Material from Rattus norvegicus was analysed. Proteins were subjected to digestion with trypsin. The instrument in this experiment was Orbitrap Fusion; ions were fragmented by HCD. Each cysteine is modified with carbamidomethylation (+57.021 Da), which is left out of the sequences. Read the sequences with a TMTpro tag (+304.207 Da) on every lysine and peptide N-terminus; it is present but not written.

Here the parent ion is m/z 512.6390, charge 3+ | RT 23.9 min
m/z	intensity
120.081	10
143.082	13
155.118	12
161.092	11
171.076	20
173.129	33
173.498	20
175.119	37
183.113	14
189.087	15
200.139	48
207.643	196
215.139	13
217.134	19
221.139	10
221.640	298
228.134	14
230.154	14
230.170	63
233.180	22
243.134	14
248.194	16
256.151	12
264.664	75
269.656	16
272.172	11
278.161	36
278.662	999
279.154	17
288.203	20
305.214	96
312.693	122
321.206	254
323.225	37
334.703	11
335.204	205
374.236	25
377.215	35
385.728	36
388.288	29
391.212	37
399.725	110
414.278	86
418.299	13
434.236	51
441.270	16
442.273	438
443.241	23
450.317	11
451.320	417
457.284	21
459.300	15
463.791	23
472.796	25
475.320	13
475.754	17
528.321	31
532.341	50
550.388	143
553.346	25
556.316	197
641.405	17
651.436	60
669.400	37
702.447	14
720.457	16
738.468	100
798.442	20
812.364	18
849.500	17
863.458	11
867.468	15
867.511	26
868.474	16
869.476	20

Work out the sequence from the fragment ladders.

In neutral form, the 3+ precursor at m/z 512.6390 has a mass of 1534.895 Da.

y ions read from the C-terminal end; the starting point is water plus a proton (19.018):
y1 451.320: +432.302 = K(+304.21)
y2 550.388: +99.068 = V
y3 651.436: +101.048 = T
y4 738.468: +87.032 = S
y5 867.511: +129.043 = E
Beyond the last y ion, up to the whole peptide (MH+): 668.39 = an open gap

From a start of one proton (1.007), the b ions read from the N-terminal end:
b1 442.273: +441.266 = H with the terminal +304.21
b2 556.316: +114.043 = N
b3 669.400: +113.084 = L/I
b4 798.442: +129.042 = E

matched_peptide = HNLESTVK; calculated_mass = 1534.896 Da. The mass differences alone cannot distinguish L from I.

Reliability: confident
Marked peaks: 161.09 (ST-28 internal) | 171.08 (ST-18 internal) | 189.09 (ST internal) | 200.14 (NL-28 internal) | 215.14 (LE-28 internal) | 221.64 (b1^2) | 228.13 (NL internal) | 243.13 (LE internal) | 269.66 (b2-18^2) | 278.66 (b2^2) | 305.21 (cleaved tag) | 335.20 (b3^2) | 391.21 (b4-17^2) | 399.73 (b4^2) | 414.28 (a1) | 434.24 (b5-18^2) | 442.27 (b1) | 443.24 (b5^2) | 451.32 (y1) | 528.32 (a2) | 550.39 (y2) | 556.32 (b2) | 641.41 (a3) | 651.44 (y3) | 669.40 (b3) | 720.46 (y4-18) | 738.47 (y4) | 798.44 (b4) | 849.50 (y5-18) | 867.47 (b5-18) | 867.51 (y5) | 868.47 (b5-18 13C)